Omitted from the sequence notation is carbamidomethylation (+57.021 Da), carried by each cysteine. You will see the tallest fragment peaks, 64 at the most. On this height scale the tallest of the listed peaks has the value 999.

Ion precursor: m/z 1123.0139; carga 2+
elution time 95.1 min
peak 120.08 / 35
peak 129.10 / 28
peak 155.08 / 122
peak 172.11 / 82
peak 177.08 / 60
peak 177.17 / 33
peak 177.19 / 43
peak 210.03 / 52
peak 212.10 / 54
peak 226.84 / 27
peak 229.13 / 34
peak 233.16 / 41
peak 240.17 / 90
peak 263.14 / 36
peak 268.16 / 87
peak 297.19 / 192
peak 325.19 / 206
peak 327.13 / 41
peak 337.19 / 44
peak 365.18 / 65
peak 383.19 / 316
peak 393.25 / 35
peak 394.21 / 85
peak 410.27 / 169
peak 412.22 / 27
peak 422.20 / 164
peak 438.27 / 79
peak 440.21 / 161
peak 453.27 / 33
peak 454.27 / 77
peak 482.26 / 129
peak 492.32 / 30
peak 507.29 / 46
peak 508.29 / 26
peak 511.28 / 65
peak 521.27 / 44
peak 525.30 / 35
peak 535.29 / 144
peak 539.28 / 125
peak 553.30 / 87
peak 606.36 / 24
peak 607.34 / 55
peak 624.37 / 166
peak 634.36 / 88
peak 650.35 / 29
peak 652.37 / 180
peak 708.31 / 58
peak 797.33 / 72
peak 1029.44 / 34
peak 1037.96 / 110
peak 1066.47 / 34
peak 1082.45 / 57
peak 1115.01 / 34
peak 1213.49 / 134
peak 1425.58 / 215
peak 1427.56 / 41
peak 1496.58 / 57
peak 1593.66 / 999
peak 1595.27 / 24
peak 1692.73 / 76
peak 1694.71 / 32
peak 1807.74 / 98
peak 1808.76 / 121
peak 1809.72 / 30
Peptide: IGPGIDVPAPDMSTGEREMSW (0.99)
Mods: none
Monoisotopic mass: 2244.0191 Da
Error: -2.6 ppm
Cleavages seen: 11 of 20
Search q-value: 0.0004
Protein's organism: Homo sapiens
Order not shown by the fragments: P8-A9, P10-D11, S13-E16, R17-W21
Matched peaks: 708.31 [y5]; 1082.45 [y9]; 1213.49 [y10]; 1425.58 [y12]; 1593.66 [y14]; 797.33 [y14++]; 1692.73 [y15]; 1807.74 [y16]; 1037.96 [y19++]; 1066.47 [y20++]; 268.16 [b3]; 325.19 [b4]; 438.27 [b5]; 553.30 [b6]; 652.37 [b7]; 1029.44 [y19-NH3++]; 535.29 [b6-H2O]; 634.36 [b7-H2O]; 240.17 [a3]; 297.19 [a4]; 410.27 [a5]; 525.30 [a6]; 624.37 [a7]; 155.08 [internal GP]; 212.10 [internal GPG]; 383.19 [internal PGID]; 482.26 [internal PGIDV]; 1808.76 [y16 isotope]

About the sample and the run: Derived from Homo sapiens. Conditions of this sample: material: prefrontal cortex, sarkosyl-insoluble filament extract; clinical group: FTLD-TDP type C; extract: sarkosyl-insoluble, chymotrypsin digest; fraction: 5. The proteins underwent chymotrypsin digestion. MS2 spectra: HCD, acquired on Q Exactive Plus.